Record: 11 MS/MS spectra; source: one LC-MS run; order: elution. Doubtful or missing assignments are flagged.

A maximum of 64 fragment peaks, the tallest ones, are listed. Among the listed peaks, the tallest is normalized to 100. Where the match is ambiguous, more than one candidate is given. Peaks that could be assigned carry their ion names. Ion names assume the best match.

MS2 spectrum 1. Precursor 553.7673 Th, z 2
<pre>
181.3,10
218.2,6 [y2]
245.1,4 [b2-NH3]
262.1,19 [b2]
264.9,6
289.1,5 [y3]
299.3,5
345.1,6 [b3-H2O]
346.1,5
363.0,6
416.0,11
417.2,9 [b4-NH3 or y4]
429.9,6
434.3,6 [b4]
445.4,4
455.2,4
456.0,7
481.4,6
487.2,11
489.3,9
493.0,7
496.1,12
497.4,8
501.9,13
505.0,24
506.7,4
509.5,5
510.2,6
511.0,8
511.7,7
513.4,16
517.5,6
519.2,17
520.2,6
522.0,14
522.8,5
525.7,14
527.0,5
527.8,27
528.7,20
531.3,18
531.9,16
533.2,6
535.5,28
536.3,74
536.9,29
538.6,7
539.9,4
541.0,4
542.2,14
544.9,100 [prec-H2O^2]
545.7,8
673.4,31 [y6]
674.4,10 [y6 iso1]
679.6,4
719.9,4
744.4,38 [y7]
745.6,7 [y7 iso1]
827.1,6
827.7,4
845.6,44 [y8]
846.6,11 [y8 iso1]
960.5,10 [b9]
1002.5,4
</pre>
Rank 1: NM(+15.99)TAQQQAAK, near certain, 98%

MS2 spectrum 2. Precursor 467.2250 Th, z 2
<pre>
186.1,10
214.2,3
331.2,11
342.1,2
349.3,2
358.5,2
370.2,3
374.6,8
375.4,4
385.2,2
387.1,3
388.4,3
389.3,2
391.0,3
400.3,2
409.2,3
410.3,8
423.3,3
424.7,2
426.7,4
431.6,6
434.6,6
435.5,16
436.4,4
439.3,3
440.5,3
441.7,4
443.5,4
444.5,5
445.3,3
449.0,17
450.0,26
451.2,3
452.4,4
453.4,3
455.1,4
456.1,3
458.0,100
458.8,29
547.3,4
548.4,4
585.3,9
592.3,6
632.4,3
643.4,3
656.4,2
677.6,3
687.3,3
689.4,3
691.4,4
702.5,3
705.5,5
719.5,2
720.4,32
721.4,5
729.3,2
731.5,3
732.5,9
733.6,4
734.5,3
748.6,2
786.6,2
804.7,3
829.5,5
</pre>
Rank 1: no peptide assigned

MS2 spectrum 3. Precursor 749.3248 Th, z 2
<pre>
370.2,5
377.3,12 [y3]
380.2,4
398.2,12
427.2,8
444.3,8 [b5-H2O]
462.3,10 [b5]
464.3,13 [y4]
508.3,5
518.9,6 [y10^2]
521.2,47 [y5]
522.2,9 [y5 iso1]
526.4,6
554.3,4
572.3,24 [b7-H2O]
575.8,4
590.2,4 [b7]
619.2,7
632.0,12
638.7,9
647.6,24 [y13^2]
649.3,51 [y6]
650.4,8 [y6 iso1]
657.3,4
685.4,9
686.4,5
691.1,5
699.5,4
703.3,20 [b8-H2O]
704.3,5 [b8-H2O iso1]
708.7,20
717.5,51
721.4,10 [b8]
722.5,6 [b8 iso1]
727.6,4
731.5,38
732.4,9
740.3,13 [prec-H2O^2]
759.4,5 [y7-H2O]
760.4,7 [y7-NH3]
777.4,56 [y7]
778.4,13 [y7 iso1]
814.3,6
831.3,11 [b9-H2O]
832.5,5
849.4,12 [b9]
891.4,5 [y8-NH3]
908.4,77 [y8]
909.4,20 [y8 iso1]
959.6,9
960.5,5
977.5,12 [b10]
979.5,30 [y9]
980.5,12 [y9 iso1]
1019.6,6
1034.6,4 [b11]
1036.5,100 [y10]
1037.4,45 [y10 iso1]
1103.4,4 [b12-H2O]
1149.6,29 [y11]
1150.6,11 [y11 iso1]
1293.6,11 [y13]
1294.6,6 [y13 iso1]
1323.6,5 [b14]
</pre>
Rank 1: GM(+15.99)GSLGAMQQGSSDR, near certain, 99%

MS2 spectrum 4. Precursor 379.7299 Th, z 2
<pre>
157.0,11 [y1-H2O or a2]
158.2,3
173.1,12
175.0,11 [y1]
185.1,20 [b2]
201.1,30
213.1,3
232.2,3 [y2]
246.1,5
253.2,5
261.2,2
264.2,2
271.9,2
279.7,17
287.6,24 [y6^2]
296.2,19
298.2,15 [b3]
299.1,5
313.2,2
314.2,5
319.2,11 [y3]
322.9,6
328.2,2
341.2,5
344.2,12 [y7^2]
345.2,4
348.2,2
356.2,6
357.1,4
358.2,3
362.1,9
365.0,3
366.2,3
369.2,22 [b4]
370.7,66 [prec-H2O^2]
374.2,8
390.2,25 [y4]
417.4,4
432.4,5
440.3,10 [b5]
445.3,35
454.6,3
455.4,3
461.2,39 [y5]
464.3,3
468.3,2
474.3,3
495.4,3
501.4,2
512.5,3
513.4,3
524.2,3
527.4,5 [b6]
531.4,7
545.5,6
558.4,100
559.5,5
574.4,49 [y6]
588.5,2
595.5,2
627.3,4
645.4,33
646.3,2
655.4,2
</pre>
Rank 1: ALLAASGR, very likely, 95%

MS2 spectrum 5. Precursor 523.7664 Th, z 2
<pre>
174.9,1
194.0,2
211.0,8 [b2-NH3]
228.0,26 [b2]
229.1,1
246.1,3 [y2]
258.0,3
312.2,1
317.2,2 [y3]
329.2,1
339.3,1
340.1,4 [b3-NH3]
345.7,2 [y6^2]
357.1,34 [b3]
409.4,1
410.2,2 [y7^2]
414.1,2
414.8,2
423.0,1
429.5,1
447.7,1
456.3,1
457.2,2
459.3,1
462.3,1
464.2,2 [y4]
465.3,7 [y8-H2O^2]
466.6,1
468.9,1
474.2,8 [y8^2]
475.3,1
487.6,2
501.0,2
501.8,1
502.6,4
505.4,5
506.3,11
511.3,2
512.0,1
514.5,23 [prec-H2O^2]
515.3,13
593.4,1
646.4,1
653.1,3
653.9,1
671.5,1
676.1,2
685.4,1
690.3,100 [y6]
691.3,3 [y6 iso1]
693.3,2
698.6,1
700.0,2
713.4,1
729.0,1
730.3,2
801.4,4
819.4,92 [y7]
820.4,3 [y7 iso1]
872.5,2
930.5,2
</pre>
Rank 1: VQEPEFAAR, near certain, 98%

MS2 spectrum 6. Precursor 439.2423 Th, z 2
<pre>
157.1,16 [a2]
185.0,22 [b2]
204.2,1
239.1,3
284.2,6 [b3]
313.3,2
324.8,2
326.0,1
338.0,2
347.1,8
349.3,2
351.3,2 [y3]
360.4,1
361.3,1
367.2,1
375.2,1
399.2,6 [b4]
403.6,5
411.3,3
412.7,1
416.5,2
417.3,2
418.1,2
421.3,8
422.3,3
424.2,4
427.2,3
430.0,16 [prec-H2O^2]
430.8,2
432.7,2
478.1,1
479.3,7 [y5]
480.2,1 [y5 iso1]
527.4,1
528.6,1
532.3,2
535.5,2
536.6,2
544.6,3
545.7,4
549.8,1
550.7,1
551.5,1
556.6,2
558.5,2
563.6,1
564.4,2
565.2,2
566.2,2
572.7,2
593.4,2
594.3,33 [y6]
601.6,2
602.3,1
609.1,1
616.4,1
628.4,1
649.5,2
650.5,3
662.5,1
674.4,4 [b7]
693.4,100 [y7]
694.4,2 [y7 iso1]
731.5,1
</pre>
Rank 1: ALVDGAFGK, near certain, 98%

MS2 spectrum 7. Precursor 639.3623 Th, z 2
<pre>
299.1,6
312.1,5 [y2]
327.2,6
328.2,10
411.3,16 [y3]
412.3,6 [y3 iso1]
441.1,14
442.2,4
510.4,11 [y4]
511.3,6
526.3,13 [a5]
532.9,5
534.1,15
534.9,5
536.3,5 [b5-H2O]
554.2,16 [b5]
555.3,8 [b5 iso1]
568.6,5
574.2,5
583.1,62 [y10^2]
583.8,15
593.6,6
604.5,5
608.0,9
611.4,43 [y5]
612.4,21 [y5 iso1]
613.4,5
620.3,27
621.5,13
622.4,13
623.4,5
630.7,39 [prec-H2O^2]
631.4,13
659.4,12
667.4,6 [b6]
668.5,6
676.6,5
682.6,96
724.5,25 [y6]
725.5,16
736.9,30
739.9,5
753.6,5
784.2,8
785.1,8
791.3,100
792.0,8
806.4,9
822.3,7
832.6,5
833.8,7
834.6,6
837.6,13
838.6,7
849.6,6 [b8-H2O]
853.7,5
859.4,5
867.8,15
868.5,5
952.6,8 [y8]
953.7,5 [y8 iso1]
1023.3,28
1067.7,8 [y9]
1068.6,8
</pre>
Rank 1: LPDLDITVVHR, near certain, 98%

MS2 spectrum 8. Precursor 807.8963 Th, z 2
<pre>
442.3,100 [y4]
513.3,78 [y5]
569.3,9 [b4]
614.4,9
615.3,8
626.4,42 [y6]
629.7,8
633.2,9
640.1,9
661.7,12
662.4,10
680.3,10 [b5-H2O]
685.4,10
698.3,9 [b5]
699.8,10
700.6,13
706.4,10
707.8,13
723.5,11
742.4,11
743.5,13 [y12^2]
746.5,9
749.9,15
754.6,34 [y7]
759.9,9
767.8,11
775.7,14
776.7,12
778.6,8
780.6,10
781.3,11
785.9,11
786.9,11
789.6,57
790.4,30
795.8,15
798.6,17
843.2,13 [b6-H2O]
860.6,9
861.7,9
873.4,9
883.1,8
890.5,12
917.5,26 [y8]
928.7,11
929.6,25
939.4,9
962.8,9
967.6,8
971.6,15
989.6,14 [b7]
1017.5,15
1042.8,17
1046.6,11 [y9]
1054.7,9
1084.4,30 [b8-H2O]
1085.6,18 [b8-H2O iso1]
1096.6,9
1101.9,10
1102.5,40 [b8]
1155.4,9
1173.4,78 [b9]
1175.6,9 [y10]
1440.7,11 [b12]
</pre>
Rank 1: EYFEEYQIAPAVR, near certain, 99%

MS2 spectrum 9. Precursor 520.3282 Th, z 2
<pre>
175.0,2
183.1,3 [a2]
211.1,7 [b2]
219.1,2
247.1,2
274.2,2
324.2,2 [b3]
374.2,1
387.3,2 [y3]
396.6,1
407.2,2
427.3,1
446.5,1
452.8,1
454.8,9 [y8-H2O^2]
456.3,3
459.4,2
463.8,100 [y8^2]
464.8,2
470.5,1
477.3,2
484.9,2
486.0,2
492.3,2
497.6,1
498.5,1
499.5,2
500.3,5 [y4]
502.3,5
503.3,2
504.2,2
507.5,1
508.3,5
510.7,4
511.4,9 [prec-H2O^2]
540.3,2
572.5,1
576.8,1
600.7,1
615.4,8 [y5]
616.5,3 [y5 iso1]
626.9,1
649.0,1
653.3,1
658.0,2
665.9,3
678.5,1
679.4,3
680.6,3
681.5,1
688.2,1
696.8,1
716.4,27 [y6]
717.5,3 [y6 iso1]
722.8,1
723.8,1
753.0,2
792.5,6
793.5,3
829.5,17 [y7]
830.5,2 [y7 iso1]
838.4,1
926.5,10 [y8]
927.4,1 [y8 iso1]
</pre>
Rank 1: IPITDILVR, near certain, 98%

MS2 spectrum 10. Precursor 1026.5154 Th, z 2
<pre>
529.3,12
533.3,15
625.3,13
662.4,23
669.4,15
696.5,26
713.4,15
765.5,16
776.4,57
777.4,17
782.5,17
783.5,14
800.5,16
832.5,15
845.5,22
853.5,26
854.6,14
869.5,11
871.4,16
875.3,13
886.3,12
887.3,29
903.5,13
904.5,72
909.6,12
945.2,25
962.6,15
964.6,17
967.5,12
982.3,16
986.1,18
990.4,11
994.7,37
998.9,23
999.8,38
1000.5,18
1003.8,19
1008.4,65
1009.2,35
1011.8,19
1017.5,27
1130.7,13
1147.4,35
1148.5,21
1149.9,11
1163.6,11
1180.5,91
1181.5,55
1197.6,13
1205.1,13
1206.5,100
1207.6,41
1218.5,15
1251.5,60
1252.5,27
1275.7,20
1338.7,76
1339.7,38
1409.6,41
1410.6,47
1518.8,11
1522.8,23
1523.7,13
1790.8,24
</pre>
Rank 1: not identified

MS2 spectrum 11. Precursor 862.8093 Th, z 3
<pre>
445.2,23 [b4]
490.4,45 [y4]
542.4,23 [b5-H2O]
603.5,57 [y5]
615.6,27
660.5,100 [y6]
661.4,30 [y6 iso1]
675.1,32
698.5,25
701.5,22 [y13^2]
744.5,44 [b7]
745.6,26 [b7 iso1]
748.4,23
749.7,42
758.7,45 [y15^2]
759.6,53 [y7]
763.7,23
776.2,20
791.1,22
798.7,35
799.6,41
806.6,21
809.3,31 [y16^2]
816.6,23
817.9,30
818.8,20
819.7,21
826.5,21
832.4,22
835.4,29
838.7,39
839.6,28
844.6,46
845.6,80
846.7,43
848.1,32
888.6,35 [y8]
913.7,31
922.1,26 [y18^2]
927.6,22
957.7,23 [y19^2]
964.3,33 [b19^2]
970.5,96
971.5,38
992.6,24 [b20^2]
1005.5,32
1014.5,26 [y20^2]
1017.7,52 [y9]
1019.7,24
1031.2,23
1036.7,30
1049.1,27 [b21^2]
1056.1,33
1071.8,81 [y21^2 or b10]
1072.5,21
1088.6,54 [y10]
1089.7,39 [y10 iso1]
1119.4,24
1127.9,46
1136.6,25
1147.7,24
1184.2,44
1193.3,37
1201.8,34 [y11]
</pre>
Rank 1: AMLEDIAILTGGTVIAEEVGLTLEK, very likely, 90%

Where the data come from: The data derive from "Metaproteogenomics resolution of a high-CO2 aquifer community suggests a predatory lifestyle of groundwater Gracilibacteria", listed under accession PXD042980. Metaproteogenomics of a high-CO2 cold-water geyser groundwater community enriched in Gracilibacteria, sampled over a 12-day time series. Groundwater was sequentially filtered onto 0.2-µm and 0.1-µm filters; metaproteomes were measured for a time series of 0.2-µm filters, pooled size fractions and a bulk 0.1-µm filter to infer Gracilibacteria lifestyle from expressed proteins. Enzymatic digestion was performed using trypsin. The instrument in this experiment was LTQ Orbitrap Elite; ions were fragmented by CID. Fragment m/z values are accurate only to about 0.5.